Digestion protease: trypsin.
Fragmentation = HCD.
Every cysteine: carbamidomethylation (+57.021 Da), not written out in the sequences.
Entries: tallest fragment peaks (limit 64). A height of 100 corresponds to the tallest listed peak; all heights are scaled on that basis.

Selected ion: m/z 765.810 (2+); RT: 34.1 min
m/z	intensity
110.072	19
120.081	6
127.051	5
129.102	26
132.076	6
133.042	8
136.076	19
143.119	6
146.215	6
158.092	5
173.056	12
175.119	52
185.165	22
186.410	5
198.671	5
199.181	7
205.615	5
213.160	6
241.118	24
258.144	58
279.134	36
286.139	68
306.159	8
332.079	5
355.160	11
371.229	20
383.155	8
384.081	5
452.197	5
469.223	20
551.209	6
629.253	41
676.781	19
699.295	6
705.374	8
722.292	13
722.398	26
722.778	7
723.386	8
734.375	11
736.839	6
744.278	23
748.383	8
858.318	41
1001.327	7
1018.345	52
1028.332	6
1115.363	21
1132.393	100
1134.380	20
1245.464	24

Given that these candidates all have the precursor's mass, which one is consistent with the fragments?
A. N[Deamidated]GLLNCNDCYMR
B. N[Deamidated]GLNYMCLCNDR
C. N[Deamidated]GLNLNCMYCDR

Choose A, N[Deamidated]GLLNCNDCYMR.

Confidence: 0.99
Interpreted peaks: imm. C(cam) = 133.042; imm. Y = 136.076; y(1)-NH3+ = 158.092; b(2)+ = 173.056; y(1)+ = 175.119; a(3)+ = 258.144; b(3)+ = 286.139; y(2)+ = 306.159; y(3)-NH3+ = 452.197; y(3)+ = 469.223; y(4)+ = 629.253; y(11)-H2O++ = 699.295; y(5)+ = 744.278; y(6)+ = 858.318; y(7)-NH3+ = 1001.327; y(7)+ = 1018.345; y(8)-NH3+ = 1115.363; y(8)+ = 1132.393; y(9)+ = 1245.464